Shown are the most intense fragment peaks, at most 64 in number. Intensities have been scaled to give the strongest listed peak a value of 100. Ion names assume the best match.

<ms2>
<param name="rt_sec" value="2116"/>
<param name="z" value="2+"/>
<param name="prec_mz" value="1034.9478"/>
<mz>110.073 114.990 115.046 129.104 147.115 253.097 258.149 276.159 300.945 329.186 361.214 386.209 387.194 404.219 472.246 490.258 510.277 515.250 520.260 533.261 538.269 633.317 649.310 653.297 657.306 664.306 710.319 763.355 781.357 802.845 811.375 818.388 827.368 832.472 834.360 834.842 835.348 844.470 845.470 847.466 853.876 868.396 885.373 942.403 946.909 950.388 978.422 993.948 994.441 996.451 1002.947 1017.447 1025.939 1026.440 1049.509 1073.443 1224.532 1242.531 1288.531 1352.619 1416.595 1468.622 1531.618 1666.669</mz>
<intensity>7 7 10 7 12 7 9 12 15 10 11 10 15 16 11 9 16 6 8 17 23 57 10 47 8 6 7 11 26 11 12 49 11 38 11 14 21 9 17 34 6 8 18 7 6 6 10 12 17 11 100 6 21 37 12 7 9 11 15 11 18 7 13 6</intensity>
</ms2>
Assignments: 1002.95: precursor-CH4SO++, 653.30: b6+, 1026.44: precursor-NH3++, 781.36: b8+, 538.27: b5+, 1025.94: precursor-H2O++, 835.35: y14++ isotope, 1416.60: y12+, 885.37: y15++, 533.26: y4+, 510.28: a5+, 404.22: y3+, 387.19: y3-NH3+, 1288.53: y10+, 834.84: y14++, 1531.62: y13+, 276.16: y2+, 811.38: y6+, 147.12: y1+, 802.85: y14-CH4SO++, 996.45: b10+, 386.21: y3-H2O+, 258.15: y2-H2O+, 1224.53: y10-CH4SO+, 868.40: b9+, 520.26: b5-H2O+, 129.10: y1-H2O+, 1073.44: y8+, 110.07: H immonium, 710.32: b7+, 664.31: y5+, 515.25: y4-H2O+
Top hit: IGETHDGASQM[+15.9949]DFMEQEK, 80% or IGETHDGASQMDFM[+15.9949]EQEK, 20%

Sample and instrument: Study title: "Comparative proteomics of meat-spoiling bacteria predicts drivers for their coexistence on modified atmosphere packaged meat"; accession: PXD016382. Sample details: material: bacterial cells; medium: meat simulation medium; time: exponential growth phase. Protein digestion was performed with trypsin. The measurements used Q Exactive HF-X as the mass spectrometer and HCD for fragmentation.